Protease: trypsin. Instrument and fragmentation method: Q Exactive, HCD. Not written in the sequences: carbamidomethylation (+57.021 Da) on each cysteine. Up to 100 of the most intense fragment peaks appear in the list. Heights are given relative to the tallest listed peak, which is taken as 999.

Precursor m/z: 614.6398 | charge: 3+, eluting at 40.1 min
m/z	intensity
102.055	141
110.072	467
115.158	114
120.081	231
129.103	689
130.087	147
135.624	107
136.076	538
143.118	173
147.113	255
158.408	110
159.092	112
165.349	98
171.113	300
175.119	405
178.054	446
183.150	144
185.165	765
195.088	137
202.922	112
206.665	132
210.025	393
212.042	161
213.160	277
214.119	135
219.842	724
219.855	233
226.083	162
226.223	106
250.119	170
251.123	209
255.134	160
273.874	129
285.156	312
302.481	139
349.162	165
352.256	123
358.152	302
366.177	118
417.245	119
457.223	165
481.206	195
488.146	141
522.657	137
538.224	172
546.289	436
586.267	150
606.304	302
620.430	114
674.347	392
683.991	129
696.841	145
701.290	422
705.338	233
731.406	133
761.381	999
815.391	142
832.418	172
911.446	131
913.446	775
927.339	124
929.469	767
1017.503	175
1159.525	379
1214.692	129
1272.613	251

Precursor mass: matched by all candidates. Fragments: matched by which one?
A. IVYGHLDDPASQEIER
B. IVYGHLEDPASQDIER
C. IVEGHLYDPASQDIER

The peptide is IVYGHLDDPASQEIER (A). Matched fragment ions of the b and y series: 14 for A, 7 for B and 4 for C.

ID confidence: 99%
Peaks accounted for: {"E immonium": 102.055, "H immonium": 110.072, "Y immonium": 136.076, "y1": 175.119, "a2": 185.165, "int. GH": 195.088, "b2": 213.160, "int. YGH": 358.152, "int. HLD": 366.177, "y3": 417.245, "b8 2+": 457.223, "int. HLDD": 481.206, "y4": 546.289, "y5": 674.347, "y12 2+": 705.338, "y6": 761.381, "y14 2+": 815.391, "y7": 832.418, "b8": 913.446, "y8": 929.469, "y10": 1159.525, "y11": 1272.613}